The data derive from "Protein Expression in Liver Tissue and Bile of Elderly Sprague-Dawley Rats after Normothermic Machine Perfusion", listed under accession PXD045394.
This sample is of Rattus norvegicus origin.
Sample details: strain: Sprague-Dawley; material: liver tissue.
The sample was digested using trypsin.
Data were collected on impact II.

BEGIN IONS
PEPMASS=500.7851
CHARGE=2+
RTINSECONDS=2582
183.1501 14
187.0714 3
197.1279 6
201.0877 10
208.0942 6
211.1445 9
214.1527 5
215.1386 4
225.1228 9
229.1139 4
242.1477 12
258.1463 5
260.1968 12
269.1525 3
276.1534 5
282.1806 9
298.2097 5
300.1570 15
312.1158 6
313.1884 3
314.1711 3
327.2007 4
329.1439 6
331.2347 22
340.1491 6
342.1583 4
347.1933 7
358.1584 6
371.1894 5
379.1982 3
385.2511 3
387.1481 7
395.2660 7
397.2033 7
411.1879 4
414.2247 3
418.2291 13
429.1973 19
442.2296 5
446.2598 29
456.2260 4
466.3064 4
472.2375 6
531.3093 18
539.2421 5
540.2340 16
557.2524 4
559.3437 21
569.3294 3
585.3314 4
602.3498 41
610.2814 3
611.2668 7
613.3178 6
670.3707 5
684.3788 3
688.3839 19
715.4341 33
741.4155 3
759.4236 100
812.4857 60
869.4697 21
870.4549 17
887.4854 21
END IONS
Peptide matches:
1. LQAEIDALK (0.65)
2. LQAEIEGLK (0.30)
Ion assignments, taking the likeliest candidate:
- 759.4236: y(7)
- 446.2598: y(4)
- 331.2347: y(3)
- 869.4697: y(8)-H2O
- 559.3437: y(5)
- 887.4854: y(8)
- 688.3839: y(6)
- 429.1973: int(AEID)
- 870.4549: y(8)-NH3
- 300.1570: int(IDA)
- 242.1477: b(2)
- 260.1968: y(2)
- 201.0877: int(AE)
- 225.1228: b(2)-NH3
- 340.1491: int(EID-H2O)
- 358.1584: int(EID)
- 329.1439: int(QAE)
- 214.1527: a(2)
- 670.3707: y(6)-H2O
- 442.2296: b(4)
- 314.1711: int(AEI)
- 313.1884: b(3)
- 741.4155: y(7)-H2O
- 187.0714: int(DA)